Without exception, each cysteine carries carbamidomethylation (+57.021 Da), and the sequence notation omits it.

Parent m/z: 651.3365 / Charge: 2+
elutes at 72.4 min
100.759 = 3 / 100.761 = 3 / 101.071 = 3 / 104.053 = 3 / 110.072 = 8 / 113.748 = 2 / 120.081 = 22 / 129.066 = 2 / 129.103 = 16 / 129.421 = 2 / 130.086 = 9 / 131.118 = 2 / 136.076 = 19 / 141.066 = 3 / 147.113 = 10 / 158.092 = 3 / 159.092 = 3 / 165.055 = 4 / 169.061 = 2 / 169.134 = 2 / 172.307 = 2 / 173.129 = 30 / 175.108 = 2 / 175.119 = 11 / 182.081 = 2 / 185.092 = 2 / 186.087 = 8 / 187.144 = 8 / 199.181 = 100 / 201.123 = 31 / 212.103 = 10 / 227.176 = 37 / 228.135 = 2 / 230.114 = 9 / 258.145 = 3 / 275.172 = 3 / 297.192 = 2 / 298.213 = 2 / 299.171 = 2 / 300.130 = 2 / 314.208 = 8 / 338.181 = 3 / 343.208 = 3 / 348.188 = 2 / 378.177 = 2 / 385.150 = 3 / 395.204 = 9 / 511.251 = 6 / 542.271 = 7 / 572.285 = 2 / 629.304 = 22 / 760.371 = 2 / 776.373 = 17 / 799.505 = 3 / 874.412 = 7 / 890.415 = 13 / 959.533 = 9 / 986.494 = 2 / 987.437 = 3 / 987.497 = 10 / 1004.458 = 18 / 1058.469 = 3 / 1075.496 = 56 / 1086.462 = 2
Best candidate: LIANNFSFGYR (prob. 0.99)
Mods: none | Formula: C61H88N16O16 | Mass error: +1.6 ppm | Backbone bonds with an ion: 9 of 10 | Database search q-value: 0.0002 | Measured neutral mass: 1300.658 Da
Fragment assignments: 175.119 y1, 338.181 y2, 395.204 y3, 542.271 y4, 629.304 y5, 776.373 y6, 890.415 y7, 1004.458 y8, 1075.496 y9, 227.176 b2, 298.213 b3, 158.092 y1-NH3, 378.177 y3-NH3, 987.437 y8-NH3, 1058.469 y9-NH3, 199.181 a2, 186.087 int(AN), 299.171 int(IAN), 300.130 int(ANN), 120.081 imm. F, 136.076 imm. Y

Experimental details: Cleaved with trypsin. Spectrometer: Q Exactive.